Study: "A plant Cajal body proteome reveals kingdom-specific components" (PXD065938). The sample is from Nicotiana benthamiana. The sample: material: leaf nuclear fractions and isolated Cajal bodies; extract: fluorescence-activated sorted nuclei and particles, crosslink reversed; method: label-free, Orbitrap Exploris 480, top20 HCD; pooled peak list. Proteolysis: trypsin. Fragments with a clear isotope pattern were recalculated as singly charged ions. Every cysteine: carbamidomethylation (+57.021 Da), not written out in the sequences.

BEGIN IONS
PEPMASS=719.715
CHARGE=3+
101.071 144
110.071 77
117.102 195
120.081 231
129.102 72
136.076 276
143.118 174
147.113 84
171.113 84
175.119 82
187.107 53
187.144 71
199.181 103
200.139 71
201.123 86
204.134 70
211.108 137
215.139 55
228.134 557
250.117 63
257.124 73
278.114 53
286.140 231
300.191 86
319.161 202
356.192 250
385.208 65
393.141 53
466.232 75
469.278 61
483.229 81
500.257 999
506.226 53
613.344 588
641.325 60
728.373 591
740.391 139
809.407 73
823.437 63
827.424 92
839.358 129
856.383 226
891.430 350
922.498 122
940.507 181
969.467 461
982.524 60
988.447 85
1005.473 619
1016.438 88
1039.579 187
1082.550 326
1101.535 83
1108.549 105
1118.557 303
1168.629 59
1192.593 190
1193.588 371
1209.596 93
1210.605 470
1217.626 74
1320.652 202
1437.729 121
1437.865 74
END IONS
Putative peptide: GLDVQQVSLVINYDLPNNR
Est. probability: 99%
Chemical formula: C94H153N27O31
Calculated mass: 2156.1226 Da
Cleavages seen: 14 of 18
Assigned peaks:
175.119 y1+
500.257 y4+
613.344 y5+
728.373 y6+
891.430 y7+
1005.473 y8+
1118.557 y9+
1217.626 y10+
171.113 b2+
286.140 b3+
385.208 b4+
641.325 b6+
740.391 b7+
827.424 b8+
940.507 b9+
1039.579 b10+
483.229 y4-NH3+
988.447 y8-NH3+
1101.535 y9-NH3+
809.407 b8-H2O+
922.498 b9-H2O+
143.118 a2+
187.107 int VS
200.139 int VQ-CO
201.123 int SL
228.134 int VQ
250.117 int NY-CO
257.124 int QQ
278.114 int NY
300.191 int VSL
356.192 int VQQ
393.141 int NYD
506.226 int INYD
101.071 imm Q
136.076 imm Y